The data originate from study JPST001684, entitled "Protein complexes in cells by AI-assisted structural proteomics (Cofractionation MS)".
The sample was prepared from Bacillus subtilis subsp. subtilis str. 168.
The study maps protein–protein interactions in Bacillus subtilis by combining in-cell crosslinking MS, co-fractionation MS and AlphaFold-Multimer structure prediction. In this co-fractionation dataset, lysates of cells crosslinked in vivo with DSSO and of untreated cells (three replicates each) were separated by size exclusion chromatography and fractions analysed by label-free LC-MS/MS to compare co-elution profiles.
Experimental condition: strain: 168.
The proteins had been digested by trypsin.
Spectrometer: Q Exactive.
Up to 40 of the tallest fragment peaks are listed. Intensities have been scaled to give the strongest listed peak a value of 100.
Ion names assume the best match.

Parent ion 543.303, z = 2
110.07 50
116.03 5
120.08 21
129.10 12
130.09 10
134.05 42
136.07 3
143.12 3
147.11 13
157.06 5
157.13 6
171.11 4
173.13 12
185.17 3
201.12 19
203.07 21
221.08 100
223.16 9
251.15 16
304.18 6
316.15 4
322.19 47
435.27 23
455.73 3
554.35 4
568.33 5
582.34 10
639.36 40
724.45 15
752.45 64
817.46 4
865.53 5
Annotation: imm H = 110.07; y1-H2O = 116.03; imm F = 120.08; y1 = 134.05; GL-CO internal = 143.12; a2 = 157.13; GL internal = 171.11; LS-CO internal = 173.13; LS internal = 201.12; y2-H2O = 203.07; y2 = 221.08; LH-CO internal = 223.16; LH internal = 251.15; b3-H2O = 304.18; y3-H2O = 316.15; b3 = 322.19; b4 = 435.27; a5 = 554.35; b5 = 582.34; b6 = 639.36; a7 = 724.45; b7 = 752.45; b8 = 865.53
Best candidate: ALHLFGLLSD
Match confidence: 99%
Mods: none; Formula: C51H80N12O14; Organism: Bacillus subtilis; Neutral mass: 1084.591 Da; Specificity: one end was not made by the enzyme; Residues whose order the peaks leave open: A1-H3